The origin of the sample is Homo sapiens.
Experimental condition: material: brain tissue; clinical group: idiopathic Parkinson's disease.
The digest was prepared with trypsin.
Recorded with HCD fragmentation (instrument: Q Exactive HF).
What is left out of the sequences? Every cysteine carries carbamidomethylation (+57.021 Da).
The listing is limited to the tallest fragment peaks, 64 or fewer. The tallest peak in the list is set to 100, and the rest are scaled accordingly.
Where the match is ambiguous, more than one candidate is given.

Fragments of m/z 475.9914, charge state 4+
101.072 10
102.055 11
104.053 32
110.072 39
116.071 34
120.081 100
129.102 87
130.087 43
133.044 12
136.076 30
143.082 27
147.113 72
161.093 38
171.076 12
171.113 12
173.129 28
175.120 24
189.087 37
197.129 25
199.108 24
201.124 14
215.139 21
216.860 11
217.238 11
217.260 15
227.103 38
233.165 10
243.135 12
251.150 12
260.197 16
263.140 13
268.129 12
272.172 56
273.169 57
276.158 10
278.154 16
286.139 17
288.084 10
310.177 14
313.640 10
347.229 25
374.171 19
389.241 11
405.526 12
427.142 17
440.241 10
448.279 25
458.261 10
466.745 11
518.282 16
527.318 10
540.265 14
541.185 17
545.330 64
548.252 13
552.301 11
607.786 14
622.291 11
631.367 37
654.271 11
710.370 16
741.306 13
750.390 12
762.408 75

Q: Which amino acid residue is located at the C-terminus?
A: Lysine (K)

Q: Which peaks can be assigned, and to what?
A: immonium E at 102.055, immonium H at 110.072, immonium F at 120.081, y1-H2O at 129.102, y1-NH3 at 130.087, a1 at 133.044, y1 at 147.113, y2 at 260.197, PTS-H2O internal at 268.129, y5 2+ at 273.169, PTS internal at 286.139, y3 at 347.229, PEF internal at 374.171, b3 at 427.142, y4 at 448.279, y5-H2O at 527.318, b4 at 541.185, y5 at 545.330, b9 2+ at 548.252, b5 at 654.271, b6 at 741.306

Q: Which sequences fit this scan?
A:
1. CEHNLSKPEFNPTSIK (prob. 90%)

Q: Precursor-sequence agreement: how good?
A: The mass error is +11.3 ppm, as the calculated m/z is 475.9860.

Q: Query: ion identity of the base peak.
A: m/z 120.081 represents immonium F, namely the immonium ion of phenylalanine.